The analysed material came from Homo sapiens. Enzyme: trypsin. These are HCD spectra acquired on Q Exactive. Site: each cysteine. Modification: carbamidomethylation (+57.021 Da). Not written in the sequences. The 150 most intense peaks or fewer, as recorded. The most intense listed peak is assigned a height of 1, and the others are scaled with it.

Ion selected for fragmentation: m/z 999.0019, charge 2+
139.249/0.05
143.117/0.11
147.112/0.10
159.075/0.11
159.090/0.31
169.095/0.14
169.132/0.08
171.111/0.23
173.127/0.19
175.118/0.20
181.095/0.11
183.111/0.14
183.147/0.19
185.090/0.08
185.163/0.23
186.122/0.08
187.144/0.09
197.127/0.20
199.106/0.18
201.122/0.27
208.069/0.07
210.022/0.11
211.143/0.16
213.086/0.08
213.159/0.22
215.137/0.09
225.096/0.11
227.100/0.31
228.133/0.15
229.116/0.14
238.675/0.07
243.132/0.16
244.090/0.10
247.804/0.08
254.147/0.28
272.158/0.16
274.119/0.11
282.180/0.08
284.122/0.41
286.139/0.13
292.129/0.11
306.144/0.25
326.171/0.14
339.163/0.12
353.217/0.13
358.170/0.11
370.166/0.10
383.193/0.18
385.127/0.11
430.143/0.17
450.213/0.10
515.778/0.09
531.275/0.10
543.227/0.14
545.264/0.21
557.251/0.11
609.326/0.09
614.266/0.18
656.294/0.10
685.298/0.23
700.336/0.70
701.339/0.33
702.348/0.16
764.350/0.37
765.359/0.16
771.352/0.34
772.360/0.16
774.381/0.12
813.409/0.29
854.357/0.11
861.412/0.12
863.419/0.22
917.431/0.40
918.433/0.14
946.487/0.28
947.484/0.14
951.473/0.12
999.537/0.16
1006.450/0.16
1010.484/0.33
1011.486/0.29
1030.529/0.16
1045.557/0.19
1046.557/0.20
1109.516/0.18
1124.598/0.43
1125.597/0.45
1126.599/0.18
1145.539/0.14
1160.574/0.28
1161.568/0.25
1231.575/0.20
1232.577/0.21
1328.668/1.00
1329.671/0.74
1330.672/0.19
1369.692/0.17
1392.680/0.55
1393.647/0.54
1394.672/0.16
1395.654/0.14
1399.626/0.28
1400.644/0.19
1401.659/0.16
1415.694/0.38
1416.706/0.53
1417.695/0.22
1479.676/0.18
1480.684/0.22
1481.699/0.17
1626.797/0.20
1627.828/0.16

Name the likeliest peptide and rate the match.
1. LVTGFSPADVFVQWM[Oxidation]QR	high, 99%

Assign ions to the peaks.
y1 175.12, y3 450.21, y5 764.35, y6 863.42, y7 1010.48, y11 1392.68, y12 1479.68, y13 1626.80, b2 213.16, y7-64 946.49, y8-64 1045.56, y11-64 1328.67, b4-18 353.22, a2 185.16, Imm-W 159.09, y5 M+1 765.36, y7-64 M+1 947.48, y7 M+1 1011.49, y8-64 M+1 1046.56, y11-64 M+1 1329.67, y11-64 M+2 1330.67, y12 M+1 1480.68, y12 M+2 1481.70

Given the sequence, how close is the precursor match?
Theory gives m/z 999.0011; the error is then +0.8 ppm.

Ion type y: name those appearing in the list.
y1, y3, y5, y6, y7, y11, y12 and y13.